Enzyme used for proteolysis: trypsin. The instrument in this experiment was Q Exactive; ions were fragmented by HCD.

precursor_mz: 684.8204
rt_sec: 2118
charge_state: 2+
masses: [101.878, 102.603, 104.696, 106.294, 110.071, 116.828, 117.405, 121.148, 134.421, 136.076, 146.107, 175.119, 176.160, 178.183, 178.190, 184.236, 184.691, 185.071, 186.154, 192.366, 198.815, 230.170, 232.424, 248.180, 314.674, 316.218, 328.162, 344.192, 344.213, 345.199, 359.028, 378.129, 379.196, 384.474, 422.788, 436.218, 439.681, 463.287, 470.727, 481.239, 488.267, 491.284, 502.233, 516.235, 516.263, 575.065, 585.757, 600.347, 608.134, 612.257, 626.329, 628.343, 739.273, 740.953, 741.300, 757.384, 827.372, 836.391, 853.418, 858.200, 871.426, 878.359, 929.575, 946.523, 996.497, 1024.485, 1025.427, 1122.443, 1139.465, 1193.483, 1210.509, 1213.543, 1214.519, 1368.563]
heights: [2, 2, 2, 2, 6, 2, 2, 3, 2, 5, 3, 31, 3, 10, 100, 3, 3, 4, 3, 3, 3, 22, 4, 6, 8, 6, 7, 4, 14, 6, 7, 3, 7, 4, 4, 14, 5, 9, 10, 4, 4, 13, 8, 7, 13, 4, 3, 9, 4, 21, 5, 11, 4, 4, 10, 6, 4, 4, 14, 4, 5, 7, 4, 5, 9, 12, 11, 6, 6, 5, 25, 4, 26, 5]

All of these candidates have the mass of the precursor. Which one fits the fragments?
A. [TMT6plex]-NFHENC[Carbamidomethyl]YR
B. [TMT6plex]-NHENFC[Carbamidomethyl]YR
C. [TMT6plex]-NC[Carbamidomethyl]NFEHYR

Best fit: A

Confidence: high, 99%
Peak annotations:
immonium H	110.071
immonium Y	136.076
y1	175.119
cleaved tag	230.170
a1	316.218
b1	344.213
b4^2+	379.196
b5^2+	436.218
y6^2+	439.681
a2	463.287
b2	491.284
b6^2+	516.235
a3	600.347
y4	612.257
b3	628.343
y5	741.300
b4	757.384
b5-H2O	853.418
b5	871.426
y6	878.359
y7	1025.427